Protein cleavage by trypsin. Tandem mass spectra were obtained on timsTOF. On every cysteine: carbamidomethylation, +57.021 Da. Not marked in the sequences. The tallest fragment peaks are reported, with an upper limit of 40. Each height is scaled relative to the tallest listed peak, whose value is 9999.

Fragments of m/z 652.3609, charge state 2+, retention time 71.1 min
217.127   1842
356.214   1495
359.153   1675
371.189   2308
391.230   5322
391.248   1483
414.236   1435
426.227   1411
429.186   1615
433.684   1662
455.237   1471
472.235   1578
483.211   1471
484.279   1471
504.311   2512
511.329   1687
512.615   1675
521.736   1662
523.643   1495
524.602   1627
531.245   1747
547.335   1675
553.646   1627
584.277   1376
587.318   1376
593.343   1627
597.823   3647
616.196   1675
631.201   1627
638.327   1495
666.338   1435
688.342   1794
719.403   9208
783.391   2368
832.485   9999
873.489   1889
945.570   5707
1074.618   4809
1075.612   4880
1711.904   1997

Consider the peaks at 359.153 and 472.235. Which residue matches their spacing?
A difference of 113.082 is observed; it matches leucine or isoleucine (L/I), residue mass 113.084.

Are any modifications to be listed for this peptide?
None.

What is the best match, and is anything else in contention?
TQELLSQLPFK
How sure: 99%

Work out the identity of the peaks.
ion	m/z
y7	832.485
y6	719.403
y8	945.570
y3	391.230
y9 M+1	1075.612
y9	1074.618
y4	504.311
QEL internal	371.189
b3	359.153
b4	472.235
ELL internal	356.214